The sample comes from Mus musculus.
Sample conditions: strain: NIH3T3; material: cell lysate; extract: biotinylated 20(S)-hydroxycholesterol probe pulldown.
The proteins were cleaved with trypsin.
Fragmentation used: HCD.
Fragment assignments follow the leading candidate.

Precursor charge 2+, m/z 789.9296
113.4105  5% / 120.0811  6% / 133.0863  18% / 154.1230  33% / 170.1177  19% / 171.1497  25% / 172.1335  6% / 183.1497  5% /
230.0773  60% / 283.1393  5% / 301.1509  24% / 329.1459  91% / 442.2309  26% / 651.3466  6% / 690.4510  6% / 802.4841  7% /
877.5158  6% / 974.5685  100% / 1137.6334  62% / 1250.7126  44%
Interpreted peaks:
y5 651.3466
y7 +IL 877.5158
y8 +P 974.5685
y9 +Y 1137.6334
y10 +I 1250.7126
b2 +(+43.01)-DA 230.0773
b3 +V 329.1459
b4 +I 442.2309
a3 301.1509
Imm-F 120.0811
Proposed sequence: (+43.01)-DAVIYPILVEFTR
Confidence: fairly high, 85%
Other contenders: something else (very low, 15%)
Mods: carbamylation on the N-terminus; Theoretical neutral mass: 1577.8453 Da; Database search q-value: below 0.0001